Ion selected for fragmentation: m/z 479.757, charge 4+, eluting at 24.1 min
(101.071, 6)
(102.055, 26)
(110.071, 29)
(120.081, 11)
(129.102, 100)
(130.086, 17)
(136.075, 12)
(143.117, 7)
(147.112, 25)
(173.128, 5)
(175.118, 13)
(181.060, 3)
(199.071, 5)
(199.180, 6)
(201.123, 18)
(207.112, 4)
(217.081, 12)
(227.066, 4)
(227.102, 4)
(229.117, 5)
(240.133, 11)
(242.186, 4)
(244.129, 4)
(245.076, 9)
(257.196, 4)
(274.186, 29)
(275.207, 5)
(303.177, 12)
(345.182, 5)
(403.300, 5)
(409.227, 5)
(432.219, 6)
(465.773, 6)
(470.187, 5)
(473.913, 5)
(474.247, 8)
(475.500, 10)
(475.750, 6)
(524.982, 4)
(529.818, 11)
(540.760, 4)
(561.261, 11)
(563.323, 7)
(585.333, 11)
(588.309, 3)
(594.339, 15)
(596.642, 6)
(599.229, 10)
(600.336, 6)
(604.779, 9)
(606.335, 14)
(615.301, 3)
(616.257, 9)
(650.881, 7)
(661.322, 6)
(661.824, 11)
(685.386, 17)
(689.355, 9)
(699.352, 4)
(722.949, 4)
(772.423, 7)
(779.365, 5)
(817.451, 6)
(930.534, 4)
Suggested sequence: KDENEIEKLKKEEQR
Confidence: secure, 99%
Mods: none
Formula: C80H138N24O30
Calculated mass: 1915.0011 Da
From protein: Structural maintenance of chromosomes protein 1A (SMC1A, Q14683)
Precursor neutral mass: 1914.999 Da
Residues the ladder does not order: N4-E5
Matched peaks:
101.071 immonium Q
102.055 immonium E
175.118 y1
227.102 b2-NH3
244.129 b2
303.177 y2
345.182 y5++
409.227 y6++
432.219 y3
465.773 y7++
470.187 b4-NH3
475.500 prec-NH3++++
475.750 prec-NH3++++ M+1
529.818 y8++
561.261 y4
585.333 y9-H2O++
594.339 y9++
596.642 y14+++
599.229 b5-NH3
616.257 b5
650.881 y10++
689.355 y5
772.423 y12++
817.451 y6
930.534 y7

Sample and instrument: This sample is of Homo sapiens origin. Conditions of this sample: method: strong cation exchange fractionation; extract: strong cation exchange peptide fraction; fraction: SCX fraction X. Proteolysis: trypsin. Peptide fragmentation: HCD.